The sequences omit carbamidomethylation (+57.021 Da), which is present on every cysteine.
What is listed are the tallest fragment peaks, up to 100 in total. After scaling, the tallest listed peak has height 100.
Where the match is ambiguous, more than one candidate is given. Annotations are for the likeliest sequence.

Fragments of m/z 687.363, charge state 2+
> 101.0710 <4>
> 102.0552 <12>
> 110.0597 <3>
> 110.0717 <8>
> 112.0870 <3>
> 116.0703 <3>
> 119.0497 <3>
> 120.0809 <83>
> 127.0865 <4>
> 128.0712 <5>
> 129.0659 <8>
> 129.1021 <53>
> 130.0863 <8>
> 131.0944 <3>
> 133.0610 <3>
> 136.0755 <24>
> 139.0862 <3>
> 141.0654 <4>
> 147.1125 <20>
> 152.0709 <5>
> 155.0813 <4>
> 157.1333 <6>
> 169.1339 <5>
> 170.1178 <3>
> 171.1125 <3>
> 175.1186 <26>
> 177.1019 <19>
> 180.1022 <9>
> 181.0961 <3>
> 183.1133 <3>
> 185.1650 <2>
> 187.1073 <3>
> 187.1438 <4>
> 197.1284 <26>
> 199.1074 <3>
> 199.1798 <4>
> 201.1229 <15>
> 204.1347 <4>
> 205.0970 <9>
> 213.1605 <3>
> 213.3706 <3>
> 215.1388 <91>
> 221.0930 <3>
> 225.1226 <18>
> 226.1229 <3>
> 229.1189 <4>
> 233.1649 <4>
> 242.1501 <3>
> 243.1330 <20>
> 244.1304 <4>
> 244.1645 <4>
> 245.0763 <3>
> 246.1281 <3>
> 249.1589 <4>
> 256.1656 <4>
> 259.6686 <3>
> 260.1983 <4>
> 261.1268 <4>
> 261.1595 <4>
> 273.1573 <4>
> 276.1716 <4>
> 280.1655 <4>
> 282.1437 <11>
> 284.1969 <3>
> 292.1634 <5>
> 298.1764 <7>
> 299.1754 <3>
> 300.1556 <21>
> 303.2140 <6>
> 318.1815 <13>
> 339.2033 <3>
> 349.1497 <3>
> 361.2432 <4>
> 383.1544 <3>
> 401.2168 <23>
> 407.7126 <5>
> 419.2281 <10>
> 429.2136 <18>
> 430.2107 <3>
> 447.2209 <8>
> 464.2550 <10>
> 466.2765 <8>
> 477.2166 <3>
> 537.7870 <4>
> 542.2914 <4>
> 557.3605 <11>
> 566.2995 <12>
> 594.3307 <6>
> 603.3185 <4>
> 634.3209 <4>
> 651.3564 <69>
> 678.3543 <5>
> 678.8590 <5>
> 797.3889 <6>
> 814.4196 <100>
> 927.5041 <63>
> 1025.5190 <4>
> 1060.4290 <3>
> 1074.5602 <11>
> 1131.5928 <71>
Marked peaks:
y1 +R: 175.1186
y2 +K: 303.2140
y3 +Y: 466.2765
y4 +Q: 594.3307
y5 +G: 651.3564
y6 +Y: 814.4196
y6^2: 407.7126
y7 +L: 927.5041
y7^2: 464.2550
y8^2 +F: 537.7870
y9 +G: 1131.5928
y9^2: 566.2995
b2 +EI: 243.1330
b3 +G: 300.1556
b4 +F: 447.2209
y6-NH3: 797.3889
b2-H2O: 225.1226
b3-H2O: 282.1437
b4-H2O: 429.2136
b5-H2O: 542.2914
a1: 102.0552
a2: 215.1388
a4: 419.2281
prec-H2O^2: 678.3543
internal IG: 171.1125
internal GF-CO: 177.1019
internal GF: 205.0970
internal YG: 221.0930
internal FL-CO: 233.1649
internal FL: 261.1595
internal YK: 292.1634
internal IGF: 318.1815
internal YGQ: 349.1497
imm Q: 101.0710
imm R-NH3: 112.0870
imm F: 120.0809
imm Y: 136.0755
prec-H2O^2 isotope: 678.8590
What it could be:
1. EIGFLYGQYKR, 0.99
Intensity explained: 68%

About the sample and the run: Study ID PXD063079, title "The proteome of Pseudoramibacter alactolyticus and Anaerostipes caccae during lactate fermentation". Species in the dataset: Anaerostipes caccae and Pseudoramibacter alactolyticus. Mid-exponential cell pellets lysed by bead beating in deoxycholate/B-PER, TCA precipitation, reduction/alkylation, trypsin digestion, C18 tip cleanup; label-free nanoLC-MS/MS on Q Exactive, C18, positive mode, Top10 DDA. The sample: material: cells; time: mid-exponential phase. Proteolytic enzyme: trypsin. The spectra come from Q Exactive, and fragmentation was by HCD.